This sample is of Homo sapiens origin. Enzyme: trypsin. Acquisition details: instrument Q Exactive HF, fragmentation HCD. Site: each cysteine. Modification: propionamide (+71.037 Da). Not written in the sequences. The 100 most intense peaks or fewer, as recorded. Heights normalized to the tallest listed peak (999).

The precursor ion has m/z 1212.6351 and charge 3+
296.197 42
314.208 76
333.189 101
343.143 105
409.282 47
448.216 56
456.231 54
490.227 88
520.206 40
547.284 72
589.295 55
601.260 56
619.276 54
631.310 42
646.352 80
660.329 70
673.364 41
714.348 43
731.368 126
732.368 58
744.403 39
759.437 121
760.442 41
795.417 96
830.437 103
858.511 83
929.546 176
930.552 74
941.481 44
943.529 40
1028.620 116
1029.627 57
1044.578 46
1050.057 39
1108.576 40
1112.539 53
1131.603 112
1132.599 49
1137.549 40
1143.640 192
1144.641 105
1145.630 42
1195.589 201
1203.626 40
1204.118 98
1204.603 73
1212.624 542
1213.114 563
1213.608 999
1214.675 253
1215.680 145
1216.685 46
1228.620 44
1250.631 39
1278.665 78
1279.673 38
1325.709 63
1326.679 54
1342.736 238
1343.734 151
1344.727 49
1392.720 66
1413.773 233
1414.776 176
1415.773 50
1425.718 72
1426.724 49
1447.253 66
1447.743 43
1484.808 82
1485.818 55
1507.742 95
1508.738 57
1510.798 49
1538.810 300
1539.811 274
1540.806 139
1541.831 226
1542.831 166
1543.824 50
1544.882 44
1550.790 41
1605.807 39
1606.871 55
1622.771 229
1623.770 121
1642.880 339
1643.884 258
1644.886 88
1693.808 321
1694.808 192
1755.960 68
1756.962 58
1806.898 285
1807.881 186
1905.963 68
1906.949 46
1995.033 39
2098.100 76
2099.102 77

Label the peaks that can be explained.
- y(3), 333.189
- y(4), 448.216
- y(5), 547.284
- y(6), 646.352
- y(7), 759.437
- y(8), 858.511
- y(9), 929.546
- y(10), 1028.620
- y(11), 1143.640
- y(12), 1214.675
- y(13), 1342.736
- y(14), 1413.773
- y(15), 1484.808
- y(16), 1541.831
- y(17), 1642.880
- y(18), 1755.960
- y(21), 2098.100
- b(3), 314.208
- b(6), 673.364
- b(7), 744.403
- b(12), 1278.665
- b(13), 1425.718
- b(14), 1538.810
- y(13)-NH3, 1325.709
- y(24)-NH3²⁺, 1228.620
- b(3)-H2O, 296.197
- b(4)-H2O, 409.282
- b(12)-NH3²⁺, 631.310
- internal PNM, 343.143
- internal IPNM, 456.231
- y(7) iso1, 760.442
- y(9) iso1, 930.552
- y(10) iso1, 1029.627
- y(11) iso1, 1144.641
- y(12) iso1, 1215.680
- y(12) iso2, 1216.685
- b(12) iso1, 1279.673
- y(13) iso1, 1343.734
- y(13) iso2, 1344.727
- y(14) iso1, 1414.776
- y(14) iso2, 1415.773
- b(13) iso1, 1426.724
- y(15) iso1, 1485.818
- b(14) iso1, 1539.811
- b(14) iso2, 1540.806
- y(16) iso1, 1542.831
- y(16) iso2, 1543.824
- y(17) iso1, 1643.884
- y(17) iso2, 1644.886
- y(18) iso1, 1756.962
- y(21) iso1, 2099.102

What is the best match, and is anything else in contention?
VITLMDAPGHKDFIPNMITGAAQADVAVLVVDASR
Confidence in the match: 99%